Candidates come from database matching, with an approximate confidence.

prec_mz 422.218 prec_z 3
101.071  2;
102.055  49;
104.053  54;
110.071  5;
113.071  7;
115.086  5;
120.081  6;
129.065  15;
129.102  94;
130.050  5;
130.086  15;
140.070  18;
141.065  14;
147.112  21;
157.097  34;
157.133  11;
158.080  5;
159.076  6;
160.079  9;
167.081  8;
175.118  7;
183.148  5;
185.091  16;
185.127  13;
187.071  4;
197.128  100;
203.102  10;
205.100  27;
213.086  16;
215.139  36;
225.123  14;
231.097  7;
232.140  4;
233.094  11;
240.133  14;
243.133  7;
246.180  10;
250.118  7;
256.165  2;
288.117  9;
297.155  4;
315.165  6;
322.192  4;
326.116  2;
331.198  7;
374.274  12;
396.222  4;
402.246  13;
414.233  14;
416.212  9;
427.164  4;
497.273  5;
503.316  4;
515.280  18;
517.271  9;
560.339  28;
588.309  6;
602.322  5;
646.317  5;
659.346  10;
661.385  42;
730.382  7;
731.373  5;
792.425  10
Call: ELETMTGEKVK
Conf.: 99%
Lower-ranked matches: none
Formula: C53H93N13O20S; Cleavages seen: 8 of 10; Measured neutral mass: 1263.632 Da; Stretches of unproven order: E1-L2, E3-T4
Peak assignments: 129.102 [y1-H2O] | 104.053 [Imm-M] | 102.055 [a1] | 661.385 [y6] | 215.139 [a2] | 560.339 [y5] | 147.112 [y1] | 130.086 [y1-NH3] | 225.123 [b2-H2O] | 414.233 [internal GEKV] | 374.274 [y3] | 246.180 [y2] | 792.425 [y7] | 288.117 [internal TGE] | 416.212 [prec-H2O+++] | 331.198 [y6++] | 243.133 [b2] | 315.165 [internal GEK] | 322.192 [y6-H2O++] | 297.155 [internal GEK-H2O] | 503.316 [y4]

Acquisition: Taxon: Homo sapiens. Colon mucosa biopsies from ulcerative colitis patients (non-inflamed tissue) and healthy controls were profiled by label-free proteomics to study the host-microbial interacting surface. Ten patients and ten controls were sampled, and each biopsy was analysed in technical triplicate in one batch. Sample conditions: material: colon mucosa biopsy (sigmoid); clinical group: ulcerative colitis (non-inflamed tissue); method: nanoLC C18, Q Exactive Plus, positive DDA, label-free. These are HCD spectra.